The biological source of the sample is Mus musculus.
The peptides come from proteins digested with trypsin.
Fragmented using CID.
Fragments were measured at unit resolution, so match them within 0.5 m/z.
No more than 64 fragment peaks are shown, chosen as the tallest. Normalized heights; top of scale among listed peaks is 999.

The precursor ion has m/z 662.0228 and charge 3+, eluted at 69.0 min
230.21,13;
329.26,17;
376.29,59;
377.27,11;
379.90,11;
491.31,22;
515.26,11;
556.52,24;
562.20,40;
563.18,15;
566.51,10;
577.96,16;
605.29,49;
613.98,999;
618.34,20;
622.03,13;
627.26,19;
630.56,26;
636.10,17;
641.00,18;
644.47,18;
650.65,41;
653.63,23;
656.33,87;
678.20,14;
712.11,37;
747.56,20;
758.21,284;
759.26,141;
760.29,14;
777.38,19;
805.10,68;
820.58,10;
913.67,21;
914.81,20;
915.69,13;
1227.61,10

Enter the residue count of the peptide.
Residues: 13.

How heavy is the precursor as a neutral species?
Multiplying (m/z − 1.00728) by 3 gives a neutral mass of 1983.047 Da.

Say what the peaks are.
376.29 (y1) | 377.27 (y1+i) | 491.31 (y2) | 556.52 (b7(2+)) | 562.20 (y3) | 563.18 (y3+i) | 613.98 (b8(2+)) | 656.33 (precursor-H2O(3+)) | 712.11 (b10(2+)) | 747.56 (b11(2+)) | 758.21 (y5) | 759.26 (y5+i) | 805.10 (b12(2+))

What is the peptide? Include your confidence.
[TMT6plex]-DRYYGINDPVADK[TMT6plex]
Probability: 0.99